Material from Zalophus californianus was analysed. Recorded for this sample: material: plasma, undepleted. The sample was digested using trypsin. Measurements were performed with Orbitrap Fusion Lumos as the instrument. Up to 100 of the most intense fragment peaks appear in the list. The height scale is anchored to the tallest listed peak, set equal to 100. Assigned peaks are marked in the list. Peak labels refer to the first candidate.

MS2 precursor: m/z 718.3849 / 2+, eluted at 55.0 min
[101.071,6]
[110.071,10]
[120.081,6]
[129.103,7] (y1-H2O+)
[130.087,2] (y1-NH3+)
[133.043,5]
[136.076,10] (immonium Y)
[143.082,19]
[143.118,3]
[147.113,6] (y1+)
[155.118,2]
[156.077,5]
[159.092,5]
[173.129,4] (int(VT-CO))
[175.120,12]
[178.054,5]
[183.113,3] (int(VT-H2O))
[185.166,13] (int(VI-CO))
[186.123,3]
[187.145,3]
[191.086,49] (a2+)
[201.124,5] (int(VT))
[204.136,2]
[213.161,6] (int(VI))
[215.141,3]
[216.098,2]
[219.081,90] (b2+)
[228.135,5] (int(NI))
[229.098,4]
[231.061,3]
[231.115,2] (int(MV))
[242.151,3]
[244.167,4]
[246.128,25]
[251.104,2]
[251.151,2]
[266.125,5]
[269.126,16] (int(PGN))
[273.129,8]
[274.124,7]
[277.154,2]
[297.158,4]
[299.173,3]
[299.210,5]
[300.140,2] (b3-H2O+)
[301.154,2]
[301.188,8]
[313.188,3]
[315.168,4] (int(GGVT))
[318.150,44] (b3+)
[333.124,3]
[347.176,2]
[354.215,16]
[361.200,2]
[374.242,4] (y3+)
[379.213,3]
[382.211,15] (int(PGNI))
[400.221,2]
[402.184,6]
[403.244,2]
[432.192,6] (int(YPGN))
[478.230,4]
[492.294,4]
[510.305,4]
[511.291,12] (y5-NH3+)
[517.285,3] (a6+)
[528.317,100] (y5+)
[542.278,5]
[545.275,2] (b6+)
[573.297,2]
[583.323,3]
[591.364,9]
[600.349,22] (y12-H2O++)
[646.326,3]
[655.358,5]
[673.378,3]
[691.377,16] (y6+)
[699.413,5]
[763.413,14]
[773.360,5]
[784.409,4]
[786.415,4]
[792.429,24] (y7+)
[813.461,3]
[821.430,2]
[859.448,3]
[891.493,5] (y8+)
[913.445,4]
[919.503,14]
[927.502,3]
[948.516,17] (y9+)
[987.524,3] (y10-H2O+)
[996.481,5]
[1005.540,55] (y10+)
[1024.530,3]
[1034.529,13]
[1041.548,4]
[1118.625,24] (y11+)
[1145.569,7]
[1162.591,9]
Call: SMVIGGVTYPGNIK, probability 99%
Molecular formula: C64H106N16O19S
Monoisotopic mass: 1434.7541 Da
Matched intensity: 61%
Source protein: Inter-alpha-trypsin inhibitor heavy chain H4 isoform X1 (ITIH4, A0A6J2C4Q0)
Location: 83-96
Measured neutral mass: 1434.755 Da
Peptide ends: one end was not made by the enzyme